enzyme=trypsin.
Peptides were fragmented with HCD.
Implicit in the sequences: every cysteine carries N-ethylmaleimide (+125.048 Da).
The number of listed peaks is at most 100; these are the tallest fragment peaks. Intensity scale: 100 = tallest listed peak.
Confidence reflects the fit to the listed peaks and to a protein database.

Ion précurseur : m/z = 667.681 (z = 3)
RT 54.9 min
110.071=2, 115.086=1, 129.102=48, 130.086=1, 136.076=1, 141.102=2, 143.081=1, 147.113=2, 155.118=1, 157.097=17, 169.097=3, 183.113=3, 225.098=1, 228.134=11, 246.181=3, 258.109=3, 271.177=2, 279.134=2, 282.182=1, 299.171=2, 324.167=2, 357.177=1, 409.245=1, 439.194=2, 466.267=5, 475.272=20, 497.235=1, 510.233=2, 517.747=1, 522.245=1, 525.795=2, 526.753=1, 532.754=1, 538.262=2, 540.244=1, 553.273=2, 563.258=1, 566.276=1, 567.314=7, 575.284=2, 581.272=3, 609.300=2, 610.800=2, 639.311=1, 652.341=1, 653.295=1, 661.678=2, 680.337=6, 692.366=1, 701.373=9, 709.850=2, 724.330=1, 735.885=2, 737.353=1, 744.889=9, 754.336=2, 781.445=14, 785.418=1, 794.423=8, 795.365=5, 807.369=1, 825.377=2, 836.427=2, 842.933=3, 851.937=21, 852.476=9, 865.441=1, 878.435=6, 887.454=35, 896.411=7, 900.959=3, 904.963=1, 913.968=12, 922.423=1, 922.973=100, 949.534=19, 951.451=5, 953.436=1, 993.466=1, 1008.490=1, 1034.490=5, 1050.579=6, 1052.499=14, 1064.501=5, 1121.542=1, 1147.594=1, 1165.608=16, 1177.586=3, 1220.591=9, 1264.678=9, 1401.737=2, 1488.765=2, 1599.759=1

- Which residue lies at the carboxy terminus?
  Lysine, symbol K.

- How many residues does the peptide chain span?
  Its length is 20 residues.

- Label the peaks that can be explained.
  y1 +K at 147.11, y2 +V at 246.18, y3 +Y at 409.25, y4 +G at 466.27, y5 +T at 567.31, y7 +IT at 781.45, y8 +A at 852.48, y9 +P at 949.53, y9^2 at 475.27, y10 +T at 1050.58, y10^2 at 525.80, y11 +D at 1165.61, y12 +V at 1264.68, y13 +H at 1401.74, y13^2 at 701.37, y14 +S at 1488.77, y14^2 at 744.89, y15^2 +V at 794.42, y16^2 +D at 851.94, y17^2 +A at 887.45, y18^2 +A at 922.97, b2 +GV at 157.10, b3 +A at 228.13, b4 +A at 299.17, b8 at 737.35, b9 +V at 836.43, b10 +D at 951.45, b11 +T at 1052.50, b11^2 at 526.75, b12^2 +P at 575.28, b13 +A at 1220.59, b13^2 at 610.80, b18^2 at 878.44, y1-17 at 130.09, y11-18 at 1147.59, y13-18^2 at 692.37, y14-18^2 at 735.89, y15-18^2 at 785.42, y16-18^2 at 842.93, y18-18^2 at 913.97, b11-18 at 1034.49, b11-18^2 at 517.75, b12-18^2 at 566.28, a2 at 129.10, a4 at 271.18, prec-18^3 at 661.68, internal AA-28 at 115.09, internal PA-28 at 141.10, internal AA at 143.08, internal PA at 169.10, internal SH at 225.10, internal AAD at 258.11, internal PAI at 282.18, internal VSH at 324.17, internal VAAD at 357.18, internal DVSH at 439.19, H immonium at 110.07, Y immonium at 136.08

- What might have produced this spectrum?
  GVAADVSHVDTPAITTGYVK (very strong, 99%)

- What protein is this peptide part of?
  malate dehydrogenase (AAT19DRAFT_10614, A0A2S9ZZA5, Rhodotorula toruloides), residues 45 to 64; it is shared, with other genes numbering 1.

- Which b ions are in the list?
  b2, b3, b4, b8, b9, b10, b11, b12, b13 and b18.

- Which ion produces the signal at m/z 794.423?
  The peak at m/z 794.423 comes from y15^2, that is, the last 15 residues (VSHVDTPAITTGYVK), charge 2+.